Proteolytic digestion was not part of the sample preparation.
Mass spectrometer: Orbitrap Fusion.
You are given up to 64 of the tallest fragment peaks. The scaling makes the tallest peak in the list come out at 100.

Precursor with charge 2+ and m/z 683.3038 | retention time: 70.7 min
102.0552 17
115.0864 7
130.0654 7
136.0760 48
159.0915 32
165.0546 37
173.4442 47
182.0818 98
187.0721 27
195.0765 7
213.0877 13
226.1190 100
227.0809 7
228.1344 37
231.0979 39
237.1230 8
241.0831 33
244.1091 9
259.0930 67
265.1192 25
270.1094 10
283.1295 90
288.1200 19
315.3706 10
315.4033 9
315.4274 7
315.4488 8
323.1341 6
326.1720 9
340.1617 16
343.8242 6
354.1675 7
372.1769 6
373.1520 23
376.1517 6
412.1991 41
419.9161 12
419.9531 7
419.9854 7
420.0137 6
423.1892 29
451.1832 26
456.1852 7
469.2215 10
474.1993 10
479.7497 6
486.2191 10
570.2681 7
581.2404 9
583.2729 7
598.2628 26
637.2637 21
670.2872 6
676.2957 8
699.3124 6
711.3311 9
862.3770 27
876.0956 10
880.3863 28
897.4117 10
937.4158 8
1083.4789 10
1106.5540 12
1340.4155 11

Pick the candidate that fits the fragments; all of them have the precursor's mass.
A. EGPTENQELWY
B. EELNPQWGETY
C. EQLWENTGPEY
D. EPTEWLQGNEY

B = EELNPQWGETY. Per candidate, the matched b and y ions number 2 for A, 10 for B, 1 for C and 1 for D.

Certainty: 99%
Identified fragments: 102.0552: a1 | 136.0760: immonium Y | 159.0915: immonium W | 182.0818: y1 | 187.0721: int. GE | 226.1190: int. PQ | 228.1344: int. LN | 231.0979: a2 | 241.0831: b2-H2O | 244.1091: int. WG | 259.0930: b2 | 265.1192: y2-H2O | 270.1094: int. GET-H2O | 283.1295: y2 | 288.1200: int. GET | 340.1617: int. NPQ | 354.1675: b3-H2O | 372.1769: b3 | 373.1520: int. WGE | 412.1991: int. PQW | 451.1832: y4-H2O | 469.2215: int. PQWG | 474.1993: int. WGET | 486.2191: b4 | 583.2729: b5 | 598.2628: int. PQWGE | 637.2637: y5-H2O | 699.3124: int. PQWGET | 711.3311: b6 | 862.3770: y7-H2O | 880.3863: y7 | 897.4117: b7 | 937.4158: b8-NH3 | 1083.4789: b9